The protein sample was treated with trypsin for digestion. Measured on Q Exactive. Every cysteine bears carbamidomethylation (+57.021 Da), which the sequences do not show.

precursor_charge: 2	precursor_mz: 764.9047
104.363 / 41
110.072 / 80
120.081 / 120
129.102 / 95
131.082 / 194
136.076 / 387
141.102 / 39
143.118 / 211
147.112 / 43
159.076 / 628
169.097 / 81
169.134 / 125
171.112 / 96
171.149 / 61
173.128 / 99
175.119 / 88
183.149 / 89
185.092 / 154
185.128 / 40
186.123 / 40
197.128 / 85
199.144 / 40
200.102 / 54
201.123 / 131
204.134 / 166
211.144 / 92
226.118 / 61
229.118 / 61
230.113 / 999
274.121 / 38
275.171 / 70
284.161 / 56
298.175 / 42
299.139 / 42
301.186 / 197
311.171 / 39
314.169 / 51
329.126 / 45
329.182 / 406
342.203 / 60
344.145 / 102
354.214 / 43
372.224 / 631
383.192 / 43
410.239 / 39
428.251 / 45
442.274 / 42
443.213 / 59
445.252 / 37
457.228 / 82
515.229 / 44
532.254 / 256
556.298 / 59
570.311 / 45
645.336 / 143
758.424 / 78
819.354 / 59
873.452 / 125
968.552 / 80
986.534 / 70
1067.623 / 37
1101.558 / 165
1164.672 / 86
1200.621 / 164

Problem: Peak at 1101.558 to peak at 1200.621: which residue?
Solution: A gap of 99.063 fits valine (V), residue mass 99.068.

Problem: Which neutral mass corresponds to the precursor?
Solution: 1527.795 Da; that is (m/z − 1.00728) times 2.

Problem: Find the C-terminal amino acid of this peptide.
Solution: Lysine [K].

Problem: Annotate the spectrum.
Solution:
- b3, 230.11
- y4, 372.22
- b2, 159.08
- b4, 329.18
- y5, 532.25
- int AV-CO, 143.12
- a4, 301.19
- a2, 131.08
- y2, 204.13
- y10, 1101.56
- y11, 1200.62
- y6, 645.34
- int DI-CO, 201.12
- y8, 873.45
- int DID, 344.15
- int AV, 171.11
- y1-H2O, 129.10
- int DIDI, 457.23
- int PA, 169.10
- y7, 758.42
- y9, 986.53
- y3, 275.17
- int DI, 229.12
- int VV-CO, 171.15
- int PAG, 226.12
- int IDI, 342.20
- int VDID, 443.21
- int VVD, 314.17
- b5, 428.25
- int CPA, 329.13
- y5-NH3, 515.23
- y1, 147.11
- y4-H2O, 354.21
- int VV, 199.14
- y2-H2O, 186.12
- b5-H2O, 410.24
- int PA-CO, 141.10
- b4-H2O, 311.17
- int LC, 274.12

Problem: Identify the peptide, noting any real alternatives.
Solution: SAAVVDIDILCPAGK
Confidence: 0.99

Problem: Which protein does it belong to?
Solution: Thioesterase domain-containing protein (L490_0931, A0ABR4RFY2), residues 116 to 130.

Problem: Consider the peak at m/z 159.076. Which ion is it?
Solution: m/z 159.076 corresponds to b2, i.e. the first 2 residues (SA), charge 1+.

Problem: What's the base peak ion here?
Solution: m/z 230.113 is b3: the first 3 residues (SAA), charge 1+.

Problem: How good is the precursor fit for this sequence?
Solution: The error is -1.2 ppm relative to the theoretical m/z of 764.9056.